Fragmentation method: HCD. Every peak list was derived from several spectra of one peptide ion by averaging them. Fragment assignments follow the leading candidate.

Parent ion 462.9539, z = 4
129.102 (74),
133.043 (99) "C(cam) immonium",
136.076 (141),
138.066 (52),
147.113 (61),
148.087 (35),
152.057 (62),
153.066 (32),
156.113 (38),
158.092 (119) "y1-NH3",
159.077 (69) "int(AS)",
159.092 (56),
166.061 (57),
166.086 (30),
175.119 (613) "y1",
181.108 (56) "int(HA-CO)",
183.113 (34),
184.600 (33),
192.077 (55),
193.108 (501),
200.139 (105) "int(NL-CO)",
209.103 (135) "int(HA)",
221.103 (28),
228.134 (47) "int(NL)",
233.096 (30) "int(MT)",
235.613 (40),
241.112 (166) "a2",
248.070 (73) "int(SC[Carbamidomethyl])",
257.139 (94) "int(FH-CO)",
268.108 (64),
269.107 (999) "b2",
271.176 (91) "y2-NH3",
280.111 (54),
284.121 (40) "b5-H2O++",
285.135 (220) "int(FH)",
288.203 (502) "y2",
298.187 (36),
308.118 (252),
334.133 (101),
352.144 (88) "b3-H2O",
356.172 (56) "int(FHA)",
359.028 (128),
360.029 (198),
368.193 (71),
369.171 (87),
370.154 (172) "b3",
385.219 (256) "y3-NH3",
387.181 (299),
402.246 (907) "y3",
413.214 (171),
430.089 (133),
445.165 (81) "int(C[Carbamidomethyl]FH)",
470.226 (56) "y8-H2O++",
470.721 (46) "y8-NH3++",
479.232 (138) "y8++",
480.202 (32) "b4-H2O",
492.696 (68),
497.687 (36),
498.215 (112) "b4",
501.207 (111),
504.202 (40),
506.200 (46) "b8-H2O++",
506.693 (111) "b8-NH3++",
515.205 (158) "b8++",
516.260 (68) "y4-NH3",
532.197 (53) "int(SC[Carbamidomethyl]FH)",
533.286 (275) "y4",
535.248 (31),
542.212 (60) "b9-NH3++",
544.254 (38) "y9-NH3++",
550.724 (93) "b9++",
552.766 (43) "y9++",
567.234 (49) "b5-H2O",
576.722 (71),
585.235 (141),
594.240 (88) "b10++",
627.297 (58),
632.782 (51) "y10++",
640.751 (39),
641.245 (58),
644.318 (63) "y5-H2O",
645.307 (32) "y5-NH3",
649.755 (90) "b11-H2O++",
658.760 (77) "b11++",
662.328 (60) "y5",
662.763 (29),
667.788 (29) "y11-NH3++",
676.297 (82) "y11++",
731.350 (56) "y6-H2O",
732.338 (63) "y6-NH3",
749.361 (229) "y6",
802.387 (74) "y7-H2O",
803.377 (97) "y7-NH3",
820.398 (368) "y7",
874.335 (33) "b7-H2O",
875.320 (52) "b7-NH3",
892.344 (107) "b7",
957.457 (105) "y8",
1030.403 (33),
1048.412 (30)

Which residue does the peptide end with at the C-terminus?
R, that is, arginine.

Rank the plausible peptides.
HMTQSC[Carbamidomethyl]FHASEMNLR, probability 0.99

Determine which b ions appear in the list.
b2, b3, b4, b7, b8, b9, b10 and b11.

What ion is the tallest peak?
You are looking at b2 at m/z 269.107, which corresponds to the first 2 residues (HM), charge 1+.

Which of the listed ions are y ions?
y1, y2, y3, y4, y5, y6, y7, y8, y9, y10 and y11.

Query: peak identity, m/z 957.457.
The identity of the m/z 957.457 peak is y8: the last 8 residues (HASEMNLR), charge 1+.